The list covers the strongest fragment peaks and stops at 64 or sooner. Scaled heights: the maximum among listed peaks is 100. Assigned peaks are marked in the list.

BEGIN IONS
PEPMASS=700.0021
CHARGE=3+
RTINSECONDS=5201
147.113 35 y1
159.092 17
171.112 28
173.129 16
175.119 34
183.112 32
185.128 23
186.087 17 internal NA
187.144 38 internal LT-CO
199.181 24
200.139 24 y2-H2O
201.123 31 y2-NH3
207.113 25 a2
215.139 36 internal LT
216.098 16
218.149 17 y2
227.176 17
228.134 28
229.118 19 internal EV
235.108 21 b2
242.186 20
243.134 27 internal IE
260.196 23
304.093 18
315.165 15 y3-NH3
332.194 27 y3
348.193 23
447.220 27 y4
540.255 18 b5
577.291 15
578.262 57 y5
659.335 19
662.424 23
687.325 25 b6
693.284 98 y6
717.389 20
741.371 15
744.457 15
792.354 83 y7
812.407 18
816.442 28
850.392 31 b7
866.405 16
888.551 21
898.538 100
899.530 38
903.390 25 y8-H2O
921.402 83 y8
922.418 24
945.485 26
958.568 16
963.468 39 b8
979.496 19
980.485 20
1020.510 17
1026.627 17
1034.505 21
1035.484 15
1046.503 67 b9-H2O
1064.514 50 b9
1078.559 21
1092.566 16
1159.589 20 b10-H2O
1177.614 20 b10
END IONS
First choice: FSAPHFYLTIEVDMDNAK (confidence 99%)
Precursor error: -1.6 ppm | Share of listed intensity explained: 53% | Bonds covered: 14 of 17 | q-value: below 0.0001 | Measured neutral mass: 2096.984 Da | Residues the ladder does not order: F1-S2, A3-H5

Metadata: The biological source of the sample is Maribacter sp. MAR_2009_72. Digest: trypsin. Instrument and fragmentation method: Q Exactive HF, HCD.